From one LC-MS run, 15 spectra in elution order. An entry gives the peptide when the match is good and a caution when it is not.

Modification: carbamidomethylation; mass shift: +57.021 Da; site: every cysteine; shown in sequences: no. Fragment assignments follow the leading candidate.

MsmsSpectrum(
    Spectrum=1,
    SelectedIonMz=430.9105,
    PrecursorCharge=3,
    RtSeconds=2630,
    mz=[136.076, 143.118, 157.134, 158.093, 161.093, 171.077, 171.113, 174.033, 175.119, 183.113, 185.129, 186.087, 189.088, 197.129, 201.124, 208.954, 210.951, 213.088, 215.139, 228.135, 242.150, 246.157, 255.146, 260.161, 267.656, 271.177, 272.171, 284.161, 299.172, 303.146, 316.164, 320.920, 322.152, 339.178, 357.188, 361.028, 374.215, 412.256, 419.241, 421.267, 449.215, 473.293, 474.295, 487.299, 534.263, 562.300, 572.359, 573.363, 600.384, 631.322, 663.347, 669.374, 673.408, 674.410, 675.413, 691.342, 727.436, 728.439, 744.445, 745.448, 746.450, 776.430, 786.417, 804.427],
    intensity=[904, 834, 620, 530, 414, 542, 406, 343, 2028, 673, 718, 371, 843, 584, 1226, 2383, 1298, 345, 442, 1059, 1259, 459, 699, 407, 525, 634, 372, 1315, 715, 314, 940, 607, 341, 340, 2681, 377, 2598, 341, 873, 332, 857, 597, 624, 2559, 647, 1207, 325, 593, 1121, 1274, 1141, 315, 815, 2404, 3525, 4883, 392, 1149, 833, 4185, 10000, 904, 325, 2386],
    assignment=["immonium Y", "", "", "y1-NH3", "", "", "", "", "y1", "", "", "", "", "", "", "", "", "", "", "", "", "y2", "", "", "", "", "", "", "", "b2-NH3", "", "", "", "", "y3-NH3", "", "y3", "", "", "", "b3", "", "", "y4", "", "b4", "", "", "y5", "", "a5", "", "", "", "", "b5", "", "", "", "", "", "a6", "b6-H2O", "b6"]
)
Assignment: YRELELIQAR [75%]

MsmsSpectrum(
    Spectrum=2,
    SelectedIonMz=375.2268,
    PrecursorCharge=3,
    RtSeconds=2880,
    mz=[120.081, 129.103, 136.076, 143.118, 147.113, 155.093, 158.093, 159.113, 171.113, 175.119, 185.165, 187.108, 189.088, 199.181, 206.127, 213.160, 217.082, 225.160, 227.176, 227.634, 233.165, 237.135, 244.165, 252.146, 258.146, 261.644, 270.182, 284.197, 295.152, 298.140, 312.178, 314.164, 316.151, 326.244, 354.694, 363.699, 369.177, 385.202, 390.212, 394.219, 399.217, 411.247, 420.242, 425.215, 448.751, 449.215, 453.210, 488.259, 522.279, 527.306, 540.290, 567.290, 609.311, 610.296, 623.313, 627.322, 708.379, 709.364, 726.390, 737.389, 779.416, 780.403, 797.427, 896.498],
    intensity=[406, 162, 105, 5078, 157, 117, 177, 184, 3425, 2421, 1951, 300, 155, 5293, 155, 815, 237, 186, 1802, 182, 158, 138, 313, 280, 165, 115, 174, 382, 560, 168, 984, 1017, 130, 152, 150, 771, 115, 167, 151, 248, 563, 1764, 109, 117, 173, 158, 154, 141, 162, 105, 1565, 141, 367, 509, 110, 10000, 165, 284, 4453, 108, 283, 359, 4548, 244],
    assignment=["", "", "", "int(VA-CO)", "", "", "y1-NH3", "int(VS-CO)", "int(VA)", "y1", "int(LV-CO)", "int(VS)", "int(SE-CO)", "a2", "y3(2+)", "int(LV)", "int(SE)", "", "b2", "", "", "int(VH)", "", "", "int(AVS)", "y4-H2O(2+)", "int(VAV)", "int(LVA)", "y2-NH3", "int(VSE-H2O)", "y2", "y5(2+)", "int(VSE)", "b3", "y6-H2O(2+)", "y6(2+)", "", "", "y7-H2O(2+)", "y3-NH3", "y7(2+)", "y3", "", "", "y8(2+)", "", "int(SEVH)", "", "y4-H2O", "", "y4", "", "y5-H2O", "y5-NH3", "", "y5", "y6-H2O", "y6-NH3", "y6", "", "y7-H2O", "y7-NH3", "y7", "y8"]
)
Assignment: LLVAVSEVHR via the M+1 peak [99%]
Theoretical neutral mass: 1121.6557 Da
Backbone bonds with an ion: 8 of 9
Order not fixed by the main ion series: none

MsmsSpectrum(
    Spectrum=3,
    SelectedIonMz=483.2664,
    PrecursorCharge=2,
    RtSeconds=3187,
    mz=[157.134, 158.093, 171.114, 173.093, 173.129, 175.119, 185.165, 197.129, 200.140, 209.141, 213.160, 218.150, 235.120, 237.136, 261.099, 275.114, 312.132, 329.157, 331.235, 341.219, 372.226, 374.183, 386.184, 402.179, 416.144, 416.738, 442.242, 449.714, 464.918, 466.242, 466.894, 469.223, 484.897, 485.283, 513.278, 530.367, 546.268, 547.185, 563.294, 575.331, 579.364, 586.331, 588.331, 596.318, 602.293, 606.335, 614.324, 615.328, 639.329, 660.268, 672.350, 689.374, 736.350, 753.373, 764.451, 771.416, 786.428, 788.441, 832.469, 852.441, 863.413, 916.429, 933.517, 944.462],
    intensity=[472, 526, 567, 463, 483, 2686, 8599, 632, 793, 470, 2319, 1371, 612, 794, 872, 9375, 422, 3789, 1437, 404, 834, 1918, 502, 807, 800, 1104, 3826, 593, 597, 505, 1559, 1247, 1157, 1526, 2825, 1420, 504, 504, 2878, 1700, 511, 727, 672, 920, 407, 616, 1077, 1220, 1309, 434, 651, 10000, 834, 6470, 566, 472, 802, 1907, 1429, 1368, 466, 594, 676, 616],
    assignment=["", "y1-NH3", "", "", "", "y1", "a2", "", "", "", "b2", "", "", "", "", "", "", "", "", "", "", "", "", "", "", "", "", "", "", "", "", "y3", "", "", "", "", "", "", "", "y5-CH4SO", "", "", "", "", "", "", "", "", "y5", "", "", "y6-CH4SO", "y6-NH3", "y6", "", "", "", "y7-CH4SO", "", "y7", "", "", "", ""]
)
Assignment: IVNGLFM(+15.99)R [99%]
Theoretical neutral mass: 964.5164 Da
Backbone bonds with an ion: 5 of 7
Order not fixed by the main ion series: G4-L5, F6-M7

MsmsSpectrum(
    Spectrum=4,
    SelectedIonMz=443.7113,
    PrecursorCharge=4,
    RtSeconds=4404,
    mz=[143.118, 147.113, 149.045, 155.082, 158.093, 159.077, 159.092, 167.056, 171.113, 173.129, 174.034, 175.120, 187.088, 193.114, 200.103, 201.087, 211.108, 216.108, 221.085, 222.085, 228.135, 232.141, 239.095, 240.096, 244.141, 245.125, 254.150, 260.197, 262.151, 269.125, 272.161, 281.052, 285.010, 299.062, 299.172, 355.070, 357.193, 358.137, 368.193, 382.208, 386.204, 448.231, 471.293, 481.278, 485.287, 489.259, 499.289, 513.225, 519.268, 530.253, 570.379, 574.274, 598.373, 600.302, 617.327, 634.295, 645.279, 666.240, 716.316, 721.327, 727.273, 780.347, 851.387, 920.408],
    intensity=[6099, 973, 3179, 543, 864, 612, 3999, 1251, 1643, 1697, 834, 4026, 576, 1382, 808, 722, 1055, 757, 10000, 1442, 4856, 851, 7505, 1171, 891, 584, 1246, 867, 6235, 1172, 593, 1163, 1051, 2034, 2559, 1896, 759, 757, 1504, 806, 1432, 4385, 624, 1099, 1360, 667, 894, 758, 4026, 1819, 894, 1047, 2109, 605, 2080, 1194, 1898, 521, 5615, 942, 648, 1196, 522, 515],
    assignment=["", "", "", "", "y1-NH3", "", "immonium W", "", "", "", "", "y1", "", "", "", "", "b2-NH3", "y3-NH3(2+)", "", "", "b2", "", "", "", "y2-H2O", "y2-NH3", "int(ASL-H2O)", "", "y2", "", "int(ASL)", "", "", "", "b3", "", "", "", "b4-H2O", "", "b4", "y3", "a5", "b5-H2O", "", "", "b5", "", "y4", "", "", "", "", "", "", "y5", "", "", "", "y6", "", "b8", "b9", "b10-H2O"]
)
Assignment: VQASLAEGASLSDAWSR with an aluminium ion in place of three protons (+23.958 Da) (unlocalised) [90%]

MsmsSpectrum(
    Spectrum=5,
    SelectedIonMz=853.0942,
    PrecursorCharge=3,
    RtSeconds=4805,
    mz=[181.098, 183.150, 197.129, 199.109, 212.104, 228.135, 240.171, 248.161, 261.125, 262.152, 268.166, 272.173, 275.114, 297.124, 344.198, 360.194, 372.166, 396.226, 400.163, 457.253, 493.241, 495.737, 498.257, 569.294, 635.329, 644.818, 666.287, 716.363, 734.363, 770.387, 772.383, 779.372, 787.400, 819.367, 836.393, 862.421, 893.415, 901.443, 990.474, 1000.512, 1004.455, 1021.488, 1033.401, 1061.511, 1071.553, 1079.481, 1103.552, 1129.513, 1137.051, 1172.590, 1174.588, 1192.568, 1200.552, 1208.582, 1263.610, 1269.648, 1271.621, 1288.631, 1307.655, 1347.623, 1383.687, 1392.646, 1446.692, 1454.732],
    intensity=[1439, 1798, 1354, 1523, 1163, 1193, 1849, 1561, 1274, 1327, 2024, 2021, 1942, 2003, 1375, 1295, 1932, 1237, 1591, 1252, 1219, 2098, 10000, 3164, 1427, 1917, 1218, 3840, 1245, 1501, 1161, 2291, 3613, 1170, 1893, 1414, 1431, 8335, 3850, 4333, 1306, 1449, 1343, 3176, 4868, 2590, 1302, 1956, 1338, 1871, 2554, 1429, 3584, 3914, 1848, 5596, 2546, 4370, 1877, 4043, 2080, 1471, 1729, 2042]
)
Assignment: no peptide assigned

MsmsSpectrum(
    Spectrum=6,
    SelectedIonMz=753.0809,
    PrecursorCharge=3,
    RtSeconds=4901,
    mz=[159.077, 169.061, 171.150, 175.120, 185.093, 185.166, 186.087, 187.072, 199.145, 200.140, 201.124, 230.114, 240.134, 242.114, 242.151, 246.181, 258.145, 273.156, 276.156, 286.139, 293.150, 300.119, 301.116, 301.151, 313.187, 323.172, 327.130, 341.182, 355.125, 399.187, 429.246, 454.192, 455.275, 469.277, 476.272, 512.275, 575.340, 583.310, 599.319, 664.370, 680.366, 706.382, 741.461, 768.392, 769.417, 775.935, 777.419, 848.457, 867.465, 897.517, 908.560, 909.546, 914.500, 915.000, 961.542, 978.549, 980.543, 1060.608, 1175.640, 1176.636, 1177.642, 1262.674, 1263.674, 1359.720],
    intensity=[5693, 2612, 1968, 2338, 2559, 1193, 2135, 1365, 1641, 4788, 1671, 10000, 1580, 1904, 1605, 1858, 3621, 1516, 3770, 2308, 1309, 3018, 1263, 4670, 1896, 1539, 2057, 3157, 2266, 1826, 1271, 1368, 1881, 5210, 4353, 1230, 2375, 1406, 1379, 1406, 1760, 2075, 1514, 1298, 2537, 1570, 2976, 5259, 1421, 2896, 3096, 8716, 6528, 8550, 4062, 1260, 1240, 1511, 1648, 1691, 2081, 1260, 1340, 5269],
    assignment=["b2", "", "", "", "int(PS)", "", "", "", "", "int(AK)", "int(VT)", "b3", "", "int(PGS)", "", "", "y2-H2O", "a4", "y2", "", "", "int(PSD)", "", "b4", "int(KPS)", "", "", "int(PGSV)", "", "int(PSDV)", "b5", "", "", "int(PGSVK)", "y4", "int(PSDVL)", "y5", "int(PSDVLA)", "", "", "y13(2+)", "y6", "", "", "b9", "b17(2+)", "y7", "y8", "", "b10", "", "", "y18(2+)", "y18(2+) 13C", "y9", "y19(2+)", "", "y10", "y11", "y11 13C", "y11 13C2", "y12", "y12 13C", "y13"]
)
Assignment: SAAAKPGSVKPSDVLAAMVTVEK via the M+1 peak [99%]
Theoretical neutral mass: 2255.2195 Da
Backbone bonds with an ion: 16 of 22
Order not fixed by the main ion series: S1-A2, P6-V9, T20-V21, E22-K23

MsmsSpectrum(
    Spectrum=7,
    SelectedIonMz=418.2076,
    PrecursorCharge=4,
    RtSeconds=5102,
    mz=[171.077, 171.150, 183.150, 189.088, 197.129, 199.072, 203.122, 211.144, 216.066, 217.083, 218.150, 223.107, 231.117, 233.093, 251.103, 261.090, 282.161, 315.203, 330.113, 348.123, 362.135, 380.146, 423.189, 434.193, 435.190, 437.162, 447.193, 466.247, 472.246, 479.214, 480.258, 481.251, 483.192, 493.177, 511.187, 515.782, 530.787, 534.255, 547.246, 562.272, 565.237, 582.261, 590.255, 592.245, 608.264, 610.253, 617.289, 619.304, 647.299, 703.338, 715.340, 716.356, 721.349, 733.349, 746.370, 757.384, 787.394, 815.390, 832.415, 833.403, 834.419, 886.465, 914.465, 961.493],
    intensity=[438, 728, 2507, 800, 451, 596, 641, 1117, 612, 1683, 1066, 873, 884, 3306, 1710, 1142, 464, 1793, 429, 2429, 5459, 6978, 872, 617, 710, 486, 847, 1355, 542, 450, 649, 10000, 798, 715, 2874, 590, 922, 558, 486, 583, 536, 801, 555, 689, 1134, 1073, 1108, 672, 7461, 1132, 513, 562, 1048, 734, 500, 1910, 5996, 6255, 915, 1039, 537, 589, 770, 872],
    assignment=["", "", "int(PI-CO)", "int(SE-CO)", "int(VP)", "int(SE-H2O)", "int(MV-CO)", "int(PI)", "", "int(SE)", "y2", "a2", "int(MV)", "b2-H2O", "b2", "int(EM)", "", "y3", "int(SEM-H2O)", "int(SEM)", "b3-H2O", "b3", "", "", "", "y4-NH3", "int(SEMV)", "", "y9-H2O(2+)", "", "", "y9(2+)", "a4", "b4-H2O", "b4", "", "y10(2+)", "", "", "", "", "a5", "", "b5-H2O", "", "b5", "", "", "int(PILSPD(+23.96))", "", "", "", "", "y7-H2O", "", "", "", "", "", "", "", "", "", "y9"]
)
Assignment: YSEMVVPILSPDPAK plus an aluminium ion in place of three protons (+23.958 Da), site not determined [90%]

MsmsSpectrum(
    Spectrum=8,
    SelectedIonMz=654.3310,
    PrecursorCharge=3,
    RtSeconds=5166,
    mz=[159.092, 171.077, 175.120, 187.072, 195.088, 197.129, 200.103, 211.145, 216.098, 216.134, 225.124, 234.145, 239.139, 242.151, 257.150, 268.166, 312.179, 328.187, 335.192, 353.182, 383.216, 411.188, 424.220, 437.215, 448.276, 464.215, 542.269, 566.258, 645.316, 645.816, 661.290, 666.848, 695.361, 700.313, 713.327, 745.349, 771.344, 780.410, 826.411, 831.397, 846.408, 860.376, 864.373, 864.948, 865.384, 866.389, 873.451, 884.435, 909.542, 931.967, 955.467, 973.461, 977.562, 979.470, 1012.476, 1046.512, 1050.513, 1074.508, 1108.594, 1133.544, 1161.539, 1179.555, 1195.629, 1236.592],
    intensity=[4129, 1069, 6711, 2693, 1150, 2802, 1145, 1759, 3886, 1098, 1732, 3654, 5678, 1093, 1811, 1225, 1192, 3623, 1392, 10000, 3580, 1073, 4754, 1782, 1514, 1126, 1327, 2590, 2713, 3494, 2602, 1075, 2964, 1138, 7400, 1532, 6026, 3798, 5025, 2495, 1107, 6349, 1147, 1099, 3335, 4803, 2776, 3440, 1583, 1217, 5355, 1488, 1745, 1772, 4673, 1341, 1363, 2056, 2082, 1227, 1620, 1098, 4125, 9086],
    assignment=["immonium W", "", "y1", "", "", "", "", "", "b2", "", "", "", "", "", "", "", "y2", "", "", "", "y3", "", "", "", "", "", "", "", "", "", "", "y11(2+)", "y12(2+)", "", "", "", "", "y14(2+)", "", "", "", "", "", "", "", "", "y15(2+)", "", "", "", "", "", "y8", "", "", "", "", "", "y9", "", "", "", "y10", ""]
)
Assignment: TNWGIGHSMKEILE(-18.01)AHR [45%]; or TNWGIGHSMKE(-18.01)ILEAHR [40%]
Too few site-determining ions to place the modification firmly.

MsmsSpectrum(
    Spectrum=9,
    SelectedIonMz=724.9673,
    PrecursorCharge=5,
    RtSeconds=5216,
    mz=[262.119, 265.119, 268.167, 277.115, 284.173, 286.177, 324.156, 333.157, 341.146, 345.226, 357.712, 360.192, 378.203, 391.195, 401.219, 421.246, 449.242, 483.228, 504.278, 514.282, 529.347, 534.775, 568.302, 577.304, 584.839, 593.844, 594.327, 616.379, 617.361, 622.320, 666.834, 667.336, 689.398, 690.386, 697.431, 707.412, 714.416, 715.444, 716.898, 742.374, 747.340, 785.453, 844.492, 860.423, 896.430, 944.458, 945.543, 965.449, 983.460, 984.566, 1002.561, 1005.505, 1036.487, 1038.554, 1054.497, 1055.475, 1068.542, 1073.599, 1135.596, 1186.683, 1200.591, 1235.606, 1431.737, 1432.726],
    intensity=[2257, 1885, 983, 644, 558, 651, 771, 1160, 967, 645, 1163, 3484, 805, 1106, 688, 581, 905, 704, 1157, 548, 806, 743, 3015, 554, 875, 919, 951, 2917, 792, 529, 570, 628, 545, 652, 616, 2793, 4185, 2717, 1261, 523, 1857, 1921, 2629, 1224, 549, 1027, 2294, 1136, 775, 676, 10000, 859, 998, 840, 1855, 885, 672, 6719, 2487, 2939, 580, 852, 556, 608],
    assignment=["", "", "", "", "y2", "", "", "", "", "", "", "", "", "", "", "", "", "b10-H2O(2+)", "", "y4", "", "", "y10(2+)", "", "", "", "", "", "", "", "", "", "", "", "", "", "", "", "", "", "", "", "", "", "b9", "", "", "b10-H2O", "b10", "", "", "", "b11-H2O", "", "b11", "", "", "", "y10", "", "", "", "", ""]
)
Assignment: SPLAHAGDFSAPVAFFQGDQDKVVPPEQAVVMHK via the M+1 peak [60%]

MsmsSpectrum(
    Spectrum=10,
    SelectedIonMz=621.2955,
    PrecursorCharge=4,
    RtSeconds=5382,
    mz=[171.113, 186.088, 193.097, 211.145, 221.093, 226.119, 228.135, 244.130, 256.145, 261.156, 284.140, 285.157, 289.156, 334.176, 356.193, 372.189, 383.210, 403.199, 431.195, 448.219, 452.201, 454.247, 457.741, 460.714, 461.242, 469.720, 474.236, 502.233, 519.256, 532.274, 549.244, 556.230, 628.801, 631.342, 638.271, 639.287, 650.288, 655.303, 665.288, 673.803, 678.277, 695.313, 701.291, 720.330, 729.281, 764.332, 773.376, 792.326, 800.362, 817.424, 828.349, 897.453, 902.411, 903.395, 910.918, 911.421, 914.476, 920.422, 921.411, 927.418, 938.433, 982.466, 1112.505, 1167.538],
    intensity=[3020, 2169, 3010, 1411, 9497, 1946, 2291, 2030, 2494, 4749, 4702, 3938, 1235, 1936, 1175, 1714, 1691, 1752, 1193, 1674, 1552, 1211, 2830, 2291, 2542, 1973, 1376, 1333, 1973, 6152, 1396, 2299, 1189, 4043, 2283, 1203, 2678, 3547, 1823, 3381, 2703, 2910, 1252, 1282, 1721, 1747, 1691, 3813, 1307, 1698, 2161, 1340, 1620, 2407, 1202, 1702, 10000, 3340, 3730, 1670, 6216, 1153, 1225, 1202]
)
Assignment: unidentified

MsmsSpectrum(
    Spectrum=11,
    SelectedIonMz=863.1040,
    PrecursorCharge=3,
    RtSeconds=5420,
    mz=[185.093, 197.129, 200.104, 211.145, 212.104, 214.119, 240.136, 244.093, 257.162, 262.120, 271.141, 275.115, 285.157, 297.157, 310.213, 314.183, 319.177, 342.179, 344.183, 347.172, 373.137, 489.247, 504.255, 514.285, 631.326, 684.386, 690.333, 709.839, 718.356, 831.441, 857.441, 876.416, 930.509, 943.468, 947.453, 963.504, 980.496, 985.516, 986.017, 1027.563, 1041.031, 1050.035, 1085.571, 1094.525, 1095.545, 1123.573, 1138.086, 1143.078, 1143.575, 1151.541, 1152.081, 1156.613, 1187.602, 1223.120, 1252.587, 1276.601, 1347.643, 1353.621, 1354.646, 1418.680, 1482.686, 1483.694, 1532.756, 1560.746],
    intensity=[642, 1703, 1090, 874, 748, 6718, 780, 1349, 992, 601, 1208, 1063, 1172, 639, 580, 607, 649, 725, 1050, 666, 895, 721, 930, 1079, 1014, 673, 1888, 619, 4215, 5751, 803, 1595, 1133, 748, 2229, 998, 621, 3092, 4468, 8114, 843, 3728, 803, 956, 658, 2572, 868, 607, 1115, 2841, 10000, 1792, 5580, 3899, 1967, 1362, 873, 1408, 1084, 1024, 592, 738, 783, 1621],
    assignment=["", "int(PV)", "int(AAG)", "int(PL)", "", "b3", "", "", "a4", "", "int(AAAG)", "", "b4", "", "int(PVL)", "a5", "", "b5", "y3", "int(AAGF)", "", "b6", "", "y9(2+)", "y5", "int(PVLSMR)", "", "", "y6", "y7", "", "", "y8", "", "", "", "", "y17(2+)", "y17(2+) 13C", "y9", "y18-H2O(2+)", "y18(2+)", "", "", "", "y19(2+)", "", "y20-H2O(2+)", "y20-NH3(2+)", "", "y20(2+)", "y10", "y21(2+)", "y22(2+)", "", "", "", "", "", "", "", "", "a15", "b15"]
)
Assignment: AAAAGFEKGID(-18.01)RFDEPVLSMRPLD [75%]

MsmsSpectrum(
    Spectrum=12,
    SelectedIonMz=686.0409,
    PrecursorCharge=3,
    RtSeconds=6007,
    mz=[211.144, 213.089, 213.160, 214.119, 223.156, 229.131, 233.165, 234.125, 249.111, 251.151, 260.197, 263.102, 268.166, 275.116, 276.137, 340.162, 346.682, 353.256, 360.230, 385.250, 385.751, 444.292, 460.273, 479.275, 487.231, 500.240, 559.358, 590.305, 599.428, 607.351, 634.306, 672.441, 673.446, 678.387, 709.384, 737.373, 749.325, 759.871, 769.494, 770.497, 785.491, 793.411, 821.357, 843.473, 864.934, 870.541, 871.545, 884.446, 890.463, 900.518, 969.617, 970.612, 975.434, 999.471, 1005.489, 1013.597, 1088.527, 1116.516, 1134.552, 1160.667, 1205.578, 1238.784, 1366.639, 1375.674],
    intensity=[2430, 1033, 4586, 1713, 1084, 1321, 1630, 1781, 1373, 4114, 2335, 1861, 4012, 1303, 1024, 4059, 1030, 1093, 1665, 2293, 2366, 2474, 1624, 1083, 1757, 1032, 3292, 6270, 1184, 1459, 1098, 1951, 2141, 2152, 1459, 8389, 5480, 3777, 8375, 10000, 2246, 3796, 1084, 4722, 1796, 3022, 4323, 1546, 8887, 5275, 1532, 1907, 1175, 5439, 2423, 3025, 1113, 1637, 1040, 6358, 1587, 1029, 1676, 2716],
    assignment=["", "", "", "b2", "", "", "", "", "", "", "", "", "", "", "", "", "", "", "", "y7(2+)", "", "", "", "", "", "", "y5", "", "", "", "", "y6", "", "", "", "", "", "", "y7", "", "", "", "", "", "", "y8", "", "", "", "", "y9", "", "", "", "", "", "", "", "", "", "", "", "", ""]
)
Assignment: VNSDFQEPGLVTPLGTLLR [90%]
Theoretical neutral mass: 2055.1001 Da
Backbone bonds with an ion: 6 of 18
Order not fixed by the main ion series: V1-N2, S3-L10, G15-R19

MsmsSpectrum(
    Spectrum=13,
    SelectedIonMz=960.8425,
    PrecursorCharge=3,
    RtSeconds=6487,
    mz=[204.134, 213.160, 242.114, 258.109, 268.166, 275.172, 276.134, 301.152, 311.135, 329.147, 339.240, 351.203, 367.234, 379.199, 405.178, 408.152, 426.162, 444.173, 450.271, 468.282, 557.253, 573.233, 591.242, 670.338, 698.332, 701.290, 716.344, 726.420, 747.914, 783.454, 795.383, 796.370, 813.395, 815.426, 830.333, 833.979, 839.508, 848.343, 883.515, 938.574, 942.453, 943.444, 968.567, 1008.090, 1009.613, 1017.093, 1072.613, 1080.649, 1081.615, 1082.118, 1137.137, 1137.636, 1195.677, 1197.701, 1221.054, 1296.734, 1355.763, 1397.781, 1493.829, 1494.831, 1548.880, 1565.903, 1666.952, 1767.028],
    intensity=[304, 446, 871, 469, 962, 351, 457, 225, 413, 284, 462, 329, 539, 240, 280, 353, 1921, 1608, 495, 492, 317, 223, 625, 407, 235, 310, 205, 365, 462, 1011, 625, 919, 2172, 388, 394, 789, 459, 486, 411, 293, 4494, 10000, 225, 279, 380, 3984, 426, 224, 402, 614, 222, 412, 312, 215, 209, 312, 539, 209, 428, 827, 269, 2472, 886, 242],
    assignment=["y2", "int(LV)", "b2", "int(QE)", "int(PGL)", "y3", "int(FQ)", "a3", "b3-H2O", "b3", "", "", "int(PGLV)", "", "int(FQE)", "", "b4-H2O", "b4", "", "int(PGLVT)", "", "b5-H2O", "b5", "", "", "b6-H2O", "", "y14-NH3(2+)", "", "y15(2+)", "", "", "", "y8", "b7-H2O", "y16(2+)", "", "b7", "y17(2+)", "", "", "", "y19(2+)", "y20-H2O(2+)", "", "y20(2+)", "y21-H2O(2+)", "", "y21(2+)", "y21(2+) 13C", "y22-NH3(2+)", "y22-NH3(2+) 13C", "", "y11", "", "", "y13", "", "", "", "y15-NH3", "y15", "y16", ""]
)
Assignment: (+27.99)-VNSDFQEPGLVTPLGTLLRPLNSEAGK [85%]
Theoretical neutral mass: 2879.5029 Da
Backbone bonds with an ion: 15 of 26
Order not fixed by the main ion series: V1-N2, G9-L10, P13-L14, G15-T16, L17-R19, P20-E24, G26-K27

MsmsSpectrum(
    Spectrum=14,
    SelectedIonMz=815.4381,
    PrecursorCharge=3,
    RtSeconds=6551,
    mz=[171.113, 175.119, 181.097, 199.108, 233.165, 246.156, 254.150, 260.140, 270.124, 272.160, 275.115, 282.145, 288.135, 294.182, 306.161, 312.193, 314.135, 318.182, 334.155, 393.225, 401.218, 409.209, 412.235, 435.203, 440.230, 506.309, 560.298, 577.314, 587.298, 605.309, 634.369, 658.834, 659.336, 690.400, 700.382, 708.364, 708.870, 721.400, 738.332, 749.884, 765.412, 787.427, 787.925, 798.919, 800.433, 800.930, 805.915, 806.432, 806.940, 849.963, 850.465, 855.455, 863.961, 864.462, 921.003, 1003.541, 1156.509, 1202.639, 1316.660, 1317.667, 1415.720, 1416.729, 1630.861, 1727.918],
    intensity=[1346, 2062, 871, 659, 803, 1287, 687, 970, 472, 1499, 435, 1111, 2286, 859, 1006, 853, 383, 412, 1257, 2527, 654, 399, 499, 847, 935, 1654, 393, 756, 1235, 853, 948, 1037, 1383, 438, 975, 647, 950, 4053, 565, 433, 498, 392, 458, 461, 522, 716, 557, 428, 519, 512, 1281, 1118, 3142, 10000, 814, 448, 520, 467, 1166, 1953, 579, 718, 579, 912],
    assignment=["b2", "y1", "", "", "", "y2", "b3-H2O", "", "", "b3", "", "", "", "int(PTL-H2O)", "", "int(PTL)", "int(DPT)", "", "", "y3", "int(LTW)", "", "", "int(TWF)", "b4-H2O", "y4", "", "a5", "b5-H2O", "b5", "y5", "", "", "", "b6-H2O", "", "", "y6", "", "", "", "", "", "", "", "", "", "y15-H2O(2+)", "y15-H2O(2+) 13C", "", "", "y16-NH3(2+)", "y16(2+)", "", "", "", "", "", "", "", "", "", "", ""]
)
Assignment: GLTWFIPGE(-18.01)DPTLVSKSQIFAR [15%]; or GLTWFIPGED(-18.01)PTLVSKSQIFAR [10%]; or GLTWFIPGEDPTLVS(-18.01)KSQIFAR [5%]; or GLTWFIPGEDPT(-18.01)LVSKSQIFAR [5%]
Too few site-determining ions to place the modification firmly.

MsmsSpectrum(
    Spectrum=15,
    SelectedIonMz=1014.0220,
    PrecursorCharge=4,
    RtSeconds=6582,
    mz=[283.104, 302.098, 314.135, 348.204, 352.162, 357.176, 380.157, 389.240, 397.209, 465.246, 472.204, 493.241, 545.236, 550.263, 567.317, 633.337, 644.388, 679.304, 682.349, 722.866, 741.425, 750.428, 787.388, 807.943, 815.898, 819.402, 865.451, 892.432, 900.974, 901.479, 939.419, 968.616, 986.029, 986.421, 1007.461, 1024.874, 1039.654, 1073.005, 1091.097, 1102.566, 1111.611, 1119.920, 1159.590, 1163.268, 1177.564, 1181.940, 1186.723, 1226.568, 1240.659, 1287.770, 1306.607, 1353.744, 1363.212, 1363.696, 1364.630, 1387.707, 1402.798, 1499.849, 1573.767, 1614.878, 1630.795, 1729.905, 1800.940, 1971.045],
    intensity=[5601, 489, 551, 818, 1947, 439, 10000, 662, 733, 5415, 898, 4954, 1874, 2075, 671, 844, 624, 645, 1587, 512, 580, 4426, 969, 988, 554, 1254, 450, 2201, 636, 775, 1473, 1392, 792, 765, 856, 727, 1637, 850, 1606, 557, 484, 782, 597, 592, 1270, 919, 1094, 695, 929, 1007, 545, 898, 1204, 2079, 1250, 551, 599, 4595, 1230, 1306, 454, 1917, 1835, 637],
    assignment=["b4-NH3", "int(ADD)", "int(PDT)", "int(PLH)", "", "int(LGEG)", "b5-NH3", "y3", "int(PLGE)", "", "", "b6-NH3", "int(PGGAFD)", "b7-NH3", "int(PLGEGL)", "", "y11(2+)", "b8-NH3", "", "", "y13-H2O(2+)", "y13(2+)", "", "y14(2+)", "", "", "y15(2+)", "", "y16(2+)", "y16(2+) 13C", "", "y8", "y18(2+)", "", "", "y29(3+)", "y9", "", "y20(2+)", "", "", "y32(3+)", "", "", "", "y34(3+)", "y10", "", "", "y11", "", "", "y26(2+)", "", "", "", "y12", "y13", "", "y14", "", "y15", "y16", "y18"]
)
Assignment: ANGGPLGEGLDPLHPGGAFDPLGLADDPDTFAE(-18.01)LKVKEIK [35%]

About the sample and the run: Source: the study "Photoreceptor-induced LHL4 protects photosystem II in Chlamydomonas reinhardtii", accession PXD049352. The sample is from Chlamydomonas reinhardtii. The study examines how the LHC-like protein LHL4, induced by UV-B and blue light photoreceptor signalling in Chlamydomonas reinhardtii, protects photosystem II under light stress. Crosslinking mass spectrometry was applied to LHL4-containing blue native gel bands from thylakoids to map its interaction with monomeric photosystem II core complexes. The digesting enzyme was trypsin. Which instrument? Orbitrap Exploris 480.